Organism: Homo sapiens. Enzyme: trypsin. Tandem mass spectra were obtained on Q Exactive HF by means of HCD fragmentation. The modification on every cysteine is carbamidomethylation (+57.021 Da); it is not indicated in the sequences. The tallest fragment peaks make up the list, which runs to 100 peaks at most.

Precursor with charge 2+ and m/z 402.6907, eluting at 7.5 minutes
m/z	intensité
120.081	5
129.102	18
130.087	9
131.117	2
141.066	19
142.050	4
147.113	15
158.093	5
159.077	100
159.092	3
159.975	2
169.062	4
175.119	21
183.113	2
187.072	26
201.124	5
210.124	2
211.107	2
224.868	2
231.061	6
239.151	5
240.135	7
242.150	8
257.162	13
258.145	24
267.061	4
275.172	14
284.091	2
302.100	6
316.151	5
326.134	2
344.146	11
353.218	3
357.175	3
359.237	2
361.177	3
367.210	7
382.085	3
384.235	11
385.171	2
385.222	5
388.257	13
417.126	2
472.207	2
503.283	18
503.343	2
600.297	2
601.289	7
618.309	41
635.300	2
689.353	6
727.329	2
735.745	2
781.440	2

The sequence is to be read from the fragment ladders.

The precursor m/z of 402.6907 at charge 2+ translates to a neutral mass of 803.367 Da.

y series read C-terminus first; origin at water plus a proton (19.018):
y1 147.113: +128.095 = K
y2 275.172: +128.059 = Q
y3 388.257: +113.085 = L/I
y4 503.283: +115.026 = D
y5 618.309: +115.026 = D
y6 689.353: +71.044 = A
From: last y ion; to: whole peptide (MH+); difference: 115.02 = D

b series (read from the N-terminus; start 1.007, a proton):
b(n) 187.072: +186.065 = a gap (could be W, or A + D, or E + G, in either order)
b(n) 302.100: +115.028 = D
b(n) 417.126: +115.026 = D
Mass difference, last b ion to MH+ minus H2O: 369.24 = residues left unassigned

Match: DADDLQK, calculated mass 803.366 Da. The steps do not tell L from I, so the letters chosen there are not shown by the ladders.

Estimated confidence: 99%
Interpreted peaks: 129.102: y1-H2O, 130.087: y1-NH3, 147.113: y1, 159.077: a2, 169.062: b2-H2O, 187.072: b2, 231.061: int. DD, 242.150: int. LQ, 257.162: y2-H2O, 258.145: y2-NH3, 275.172: y2, 284.091: b3-H2O, 302.100: b3, 344.146: int. DDL, 357.175: int. DLQ, 388.257: y3, 417.126: b4, 472.207: int. DDLQ, 503.283: y4, 600.297: y5-H2O, 601.289: y5-NH3, 618.309: y5, 689.353: y6